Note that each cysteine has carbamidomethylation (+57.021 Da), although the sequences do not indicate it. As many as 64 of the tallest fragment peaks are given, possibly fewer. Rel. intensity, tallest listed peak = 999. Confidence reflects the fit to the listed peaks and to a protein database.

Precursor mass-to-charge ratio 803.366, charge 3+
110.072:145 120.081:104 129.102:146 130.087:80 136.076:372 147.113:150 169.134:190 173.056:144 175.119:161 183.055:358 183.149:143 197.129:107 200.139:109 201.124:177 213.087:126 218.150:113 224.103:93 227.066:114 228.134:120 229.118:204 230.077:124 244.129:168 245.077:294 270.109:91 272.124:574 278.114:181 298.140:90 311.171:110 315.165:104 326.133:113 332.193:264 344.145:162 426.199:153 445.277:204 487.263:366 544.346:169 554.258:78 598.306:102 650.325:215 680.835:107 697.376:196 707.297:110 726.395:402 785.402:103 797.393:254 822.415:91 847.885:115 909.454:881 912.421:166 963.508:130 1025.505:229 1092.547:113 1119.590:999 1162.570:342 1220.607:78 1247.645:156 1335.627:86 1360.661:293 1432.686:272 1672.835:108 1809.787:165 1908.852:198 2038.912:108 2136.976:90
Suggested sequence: DGVVEVDCSSPTHLDFYPQSR 0.99
Mods: only the fixed ones
Molecular formula: C103H154N28O37S
Calculated mass: 2407.0750 Da
Share of listed intensity explained: 36%
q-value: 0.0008
Source protein: Rho guanine nucleotide exchange factor 2 isoform X2 (LOC118279249, A0A9R0EYY2)
Protein's organism: Spodoptera frugiperda
Residues the ladder does not order: D1-G2, V4-E5, C8-S10, P11-T12, P18-S20
Interpreted peaks: 110.07 imm(H) | 120.08 imm(F) | 136.08 imm(Y) | 173.06 b2 | 175.12 y1 | 244.13 a3 | 272.12 b3 | 326.13 int. EVD-H2O | 344.15 int. EVD | 487.26 y4 | 650.33 y5 | 680.84 y11++ | 797.39 y6 | 847.89 y14++ | 912.42 y7 | 1025.51 y8 | 1162.57 y9 | 1360.66 y11 | 1809.79 y15 | 1908.85 y16 | 2136.98 y18

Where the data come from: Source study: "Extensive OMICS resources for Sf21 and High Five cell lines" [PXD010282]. The study's record names Spodoptera frugiperda and Trichoplusia ni. Conditions of this sample: strain: Sf21; material: cells; extract: tryptic peptides, high pH reversed-phase prefractionated; method: MaxQuant Andromeda peak list, HCD FTMS. Digested with trypsin. Charge deconvolution was applied to those fragments whose charge was readable.